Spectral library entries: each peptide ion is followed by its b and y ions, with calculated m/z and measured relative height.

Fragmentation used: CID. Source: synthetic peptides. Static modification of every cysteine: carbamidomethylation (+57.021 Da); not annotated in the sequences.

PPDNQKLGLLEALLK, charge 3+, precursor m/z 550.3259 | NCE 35
1. m_z=195.11; height=0.021; id=b2
2. m_z=260.20; height=0.074; id=y2
3. m_z=310.14; height=0.066; id=b3
4. m_z=340.67; height=0.030; id=b6(2+)
5. m_z=343.73; height=0.014; id=y6(2+)
6. m_z=373.28; height=0.023; id=y3
7. m_z=397.21; height=0.336; id=b7(2+)
8. m_z=400.27; height=0.027; id=y7(2+)
9. m_z=424.18; height=0.089; id=b4
10. m_z=425.72; height=0.087; id=b8(2+)
11. m_z=428.78; height=0.001; id=y8(2+)
12. m_z=444.32; height=0.168; id=y4
13. m_z=482.27; height=0.067; id=b9(2+)
14. m_z=485.32; height=0.091; id=y9(2+)
15. m_z=538.81; height=0.050; id=b10(2+)
16. m_z=573.36; height=0.287; id=y5
17. m_z=603.33; height=0.095; id=b11(2+)
18. m_z=613.40; height=0.018; id=y11(2+)
19. m_z=638.85; height=0.205; id=b12(2+)
20. m_z=670.42; height=0.116; id=y12(2+)
21. m_z=680.34; height=0.450; id=b6
22. m_z=686.44; height=0.619; id=y6
23. m_z=695.39; height=0.391; id=b13(2+)
24. m_z=727.93; height=0.176; id=y13(2+)
25. m_z=751.93; height=0.147; id=b14(2+)
26. m_z=776.46; height=1.000; id=y14(2+)
27. m_z=793.42; height=0.061; id=b7
28. m_z=799.53; height=0.143; id=y7
29. m_z=850.44; height=0.026; id=b8
30. m_z=856.55; height=0.758; id=y8
31. m_z=963.53; height=0.032; id=b9
32. m_z=969.63; height=0.196; id=y9
33. m_z=1076.61; height=0.019; id=b10
34. m_z=1097.73; height=0.012; id=y10
35. m_z=1205.65; height=0.004; id=b11
36. m_z=1225.79; height=0.003; id=y11
37. m_z=1276.69; height=0.005; id=b12
38. m_z=1339.83; height=0.001; id=y12
39. m_z=1389.77; height=0.004; id=b13

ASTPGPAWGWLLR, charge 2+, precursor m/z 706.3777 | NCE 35
1. m_z=260.12; height=0.001; id=b3
2. m_z=288.20; height=0.006; id=y2
3. m_z=357.18; height=0.001; id=b4
4. m_z=401.29; height=0.014; id=y3
5. m_z=414.20; height=0.004; id=b5
6. m_z=499.78; height=0.037; id=y8(2+)
7. m_z=511.25; height=0.001; id=b6
8. m_z=528.29; height=0.005; id=y9(2+)
9. m_z=576.82; height=1.000; id=y10(2+)
10. m_z=582.29; height=0.005; id=b7
11. m_z=587.37; height=0.009; id=y4
12. m_z=627.34; height=0.171; id=y11(2+)
13. m_z=644.39; height=0.060; id=y5
14. m_z=670.86; height=0.004; id=y12(2+)
15. m_z=768.37; height=0.015; id=b8
16. m_z=825.39; height=0.003; id=b9
17. m_z=830.47; height=0.032; id=y6
18. m_z=901.50; height=0.002; id=y7
19. m_z=998.56; height=0.041; id=y8
20. m_z=1011.47; height=0.006; id=b10
21. m_z=1055.58; height=0.019; id=y9
22. m_z=1124.55; height=0.005; id=b11
23. m_z=1152.63; height=0.066; id=y10
24. m_z=1237.64; height=0.007; id=b12
25. m_z=1253.68; height=0.002; id=y11

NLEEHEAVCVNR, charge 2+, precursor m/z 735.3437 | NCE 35
1. m_z=228.13; height=0.051; id=b2
2. m_z=289.16; height=0.065; id=y2
3. m_z=357.18; height=0.104; id=b3
4. m_z=388.23; height=0.077; id=y3
5. m_z=412.18; height=0.001; id=b7(2+)
6. m_z=424.21; height=0.006; id=y7(2+)
7. m_z=461.72; height=0.003; id=b8(2+)
8. m_z=486.22; height=0.082; id=b4
9. m_z=492.74; height=0.195; id=y8(2+)
10. m_z=548.26; height=0.820; id=y4
11. m_z=557.26; height=0.138; id=y9(2+)
12. m_z=591.27; height=0.002; id=b10(2+)
13. m_z=621.78; height=0.302; id=y10(2+)
14. m_z=623.28; height=0.225; id=b5
15. m_z=647.33; height=0.321; id=y5
16. m_z=648.29; height=0.109; id=b11(2+)
17. m_z=678.32; height=0.188; id=y11(2+)
18. m_z=718.37; height=1.000; id=y6
19. m_z=752.32; height=0.267; id=b6
20. m_z=823.36; height=0.238; id=b7
21. m_z=847.41; height=0.676; id=y7
22. m_z=922.43; height=0.399; id=b8
23. m_z=984.47; height=0.660; id=y8
24. m_z=1082.46; height=0.059; id=b9
25. m_z=1113.51; height=0.331; id=y9
26. m_z=1181.53; height=0.059; id=b10
27. m_z=1242.55; height=0.184; id=y10
28. m_z=1295.57; height=0.042; id=b11
29. m_z=1355.64; height=0.001; id=y11

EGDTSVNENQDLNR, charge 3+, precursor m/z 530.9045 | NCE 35
1. m_z=175.12; height=0.074; id=y1
2. m_z=187.07; height=0.010; id=b2
3. m_z=201.63; height=0.028; id=y3(2+)
4. m_z=259.14; height=0.010; id=y4(2+)
5. m_z=289.16; height=0.233; id=y2
6. m_z=302.10; height=0.045; id=b3
7. m_z=323.17; height=0.138; id=y5(2+)
8. m_z=380.19; height=0.226; id=y6(2+)
9. m_z=402.25; height=0.441; id=y3
10. m_z=403.15; height=0.103; id=b4
11. m_z=444.71; height=0.155; id=y7(2+)
12. m_z=490.18; height=0.091; id=b5
13. m_z=501.73; height=0.403; id=y8(2+)
14. m_z=517.27; height=1.000; id=y4
15. m_z=551.27; height=0.171; id=y9(2+)
16. m_z=589.25; height=0.086; id=b6
17. m_z=645.31; height=0.382; id=y11(2+)
18. m_z=645.33; height=0.382; id=y5
19. m_z=702.82; height=0.036; id=y12(2+)
20. m_z=703.29; height=0.055; id=b7
21. m_z=731.33; height=0.009; id=y13(2+)
22. m_z=759.37; height=0.165; id=y6
23. m_z=832.33; height=0.043; id=b8
24. m_z=888.42; height=0.022; id=y7
25. m_z=946.37; height=0.018; id=b9
26. m_z=1002.46; height=0.008; id=y8
27. m_z=1074.43; height=0.003; id=b10

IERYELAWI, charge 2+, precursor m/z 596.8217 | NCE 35
1. m_z=243.13; height=0.009; id=b2
2. m_z=318.18; height=0.158; id=y2
3. m_z=346.17; height=0.001; id=b5(2+)
4. m_z=389.22; height=0.029; id=y3
5. m_z=399.24; height=0.018; id=b3
6. m_z=402.72; height=0.003; id=b6(2+)
7. m_z=438.23; height=0.018; id=b7(2+)
8. m_z=475.76; height=0.004; id=y7(2+)
9. m_z=502.30; height=0.027; id=y4
10. m_z=531.27; height=1.000; id=b8(2+)
11. m_z=540.28; height=0.023; id=y8(2+)
12. m_z=562.30; height=0.013; id=b4
13. m_z=631.34; height=0.003; id=y5
14. m_z=691.34; height=0.038; id=b5
15. m_z=794.41; height=0.005; id=y6
16. m_z=804.43; height=0.102; id=b6
17. m_z=875.46; height=0.381; id=b7
18. m_z=950.51; height=0.015; id=y7
19. m_z=1061.54; height=0.081; id=b8
20. m_z=1079.55; height=0.003; id=y8

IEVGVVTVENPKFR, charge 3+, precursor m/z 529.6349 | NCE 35
1. m_z=161.60; height=0.001; id=y2(2+)
2. m_z=175.12; height=0.020; id=y1
3. m_z=243.13; height=0.706; id=b2
4. m_z=274.17; height=0.007; id=y4(2+)
5. m_z=322.19; height=0.016; id=y2
6. m_z=331.19; height=0.032; id=y5(2+)
7. m_z=342.20; height=0.137; id=b3
8. m_z=399.22; height=0.068; id=b4
9. m_z=445.25; height=0.066; id=y7(2+)
10. m_z=495.77; height=0.205; id=y8(2+)
11. m_z=498.29; height=0.177; id=b5
12. m_z=547.34; height=0.023; id=y4
13. m_z=594.84; height=0.149; id=y10(2+)
14. m_z=597.36; height=0.042; id=b6
15. m_z=623.35; height=1.000; id=y11(2+)
16. m_z=633.36; height=0.026; id=b12(2+)
17. m_z=661.38; height=0.030; id=y5
18. m_z=698.41; height=0.011; id=b7
19. m_z=737.41; height=0.606; id=y13(2+)
20. m_z=790.42; height=0.034; id=y6
21. m_z=797.48; height=0.051; id=b8
22. m_z=889.49; height=0.038; id=y7
23. m_z=926.52; height=0.007; id=b9
24. m_z=990.54; height=0.017; id=y8
25. m_z=1040.56; height=0.001; id=b10
26. m_z=1089.61; height=0.003; id=y9
27. m_z=1188.67; height=0.001; id=y10

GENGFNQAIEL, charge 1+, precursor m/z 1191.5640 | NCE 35
1. m_z=358.14; height=0.001; id=b4
2. m_z=374.23; height=0.002; id=y3
3. m_z=445.27; height=0.007; id=y4
4. m_z=505.20; height=0.004; id=b5
5. m_z=573.32; height=0.028; id=y5
6. m_z=619.25; height=0.039; id=b6
7. m_z=687.37; height=0.075; id=y6
8. m_z=747.31; height=0.111; id=b7
9. m_z=818.34; height=0.156; id=b8
10. m_z=834.44; height=0.029; id=y7
11. m_z=891.46; height=0.024; id=y8
12. m_z=931.43; height=0.606; id=b9
13. m_z=1005.50; height=0.095; id=y9
14. m_z=1060.47; height=1.000; id=b10
15. m_z=1134.54; height=0.004; id=y10

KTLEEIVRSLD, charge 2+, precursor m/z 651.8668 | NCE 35
1. m_z=230.15; height=0.036; id=b2
2. m_z=247.13; height=0.009; id=y2
3. m_z=295.17; height=0.002; id=y5(2+)
4. m_z=301.16; height=0.001; id=b5(2+)
5. m_z=334.16; height=0.012; id=y3
6. m_z=343.23; height=0.029; id=b3
7. m_z=407.24; height=0.002; id=b7(2+)
8. m_z=416.23; height=0.001; id=y7(2+)
9. m_z=472.28; height=0.090; id=b4
10. m_z=485.29; height=0.211; id=b8(2+)
11. m_z=490.26; height=0.329; id=y4
12. m_z=528.81; height=0.254; id=b9(2+)
13. m_z=537.30; height=0.009; id=y9(2+)
14. m_z=585.35; height=1.000; id=b10(2+)
15. m_z=589.33; height=0.376; id=y5
16. m_z=601.32; height=0.079; id=b5
17. m_z=702.41; height=0.357; id=y6
18. m_z=714.40; height=0.121; id=b6
19. m_z=813.47; height=0.229; id=b7
20. m_z=831.46; height=0.545; id=y7
21. m_z=960.50; height=0.419; id=y8
22. m_z=969.57; height=0.078; id=b8
23. m_z=1056.60; height=0.043; id=b9
24. m_z=1073.58; height=0.625; id=y9
25. m_z=1169.69; height=0.006; id=b10
26. m_z=1174.63; height=0.727; id=y10

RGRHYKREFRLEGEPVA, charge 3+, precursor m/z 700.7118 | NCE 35
1. m_z=214.13; height=0.018; id=b2
2. m_z=254.15; height=0.025; id=b4(2+)
3. m_z=286.18; height=0.266; id=y3
4. m_z=335.68; height=0.041; id=b5(2+)
5. m_z=370.23; height=0.075; id=b3
6. m_z=399.73; height=0.066; id=b6(2+)
7. m_z=415.22; height=0.040; id=y4
8. m_z=472.24; height=0.125; id=y5
9. m_z=477.78; height=1.000; id=b7(2+)
10. m_z=507.29; height=0.050; id=b4
11. m_z=509.27; height=0.023; id=y9(2+)
12. m_z=542.30; height=0.227; id=b8(2+)
13. m_z=573.79; height=0.093; id=y10(2+)
14. m_z=615.83; height=0.155; id=b9(2+)
15. m_z=651.84; height=0.391; id=y11(2+)
16. m_z=670.35; height=0.255; id=b5
17. m_z=693.88; height=0.039; id=b10(2+)
18. m_z=714.37; height=0.129; id=y7
19. m_z=715.89; height=0.123; id=y12(2+)
20. m_z=750.43; height=0.102; id=b11(2+)
21. m_z=797.42; height=0.176; id=y13(2+)
22. m_z=798.45; height=0.405; id=b6
23. m_z=814.95; height=0.184; id=b12(2+)
24. m_z=843.46; height=0.204; id=b13(2+)
25. m_z=865.95; height=0.807; id=y14(2+)
26. m_z=870.47; height=0.354; id=y8
27. m_z=907.98; height=0.210; id=b14(2+)
28. m_z=944.00; height=0.293; id=y15(2+)
29. m_z=954.55; height=0.093; id=b7
30. m_z=956.51; height=0.124; id=b15(2+)
31. m_z=972.51; height=0.458; id=y16(2+)
32. m_z=1006.04; height=0.031; id=b16(2+)
33. m_z=1017.54; height=0.384; id=y9
34. m_z=1083.59; height=0.029; id=b8
35. m_z=1146.58; height=0.337; id=y10
36. m_z=1302.68; height=0.019; id=y11
37. m_z=1430.78; height=0.004; id=y12
38. m_z=1593.84; height=0.001; id=y13
39. m_z=1685.91; height=0.003; id=b13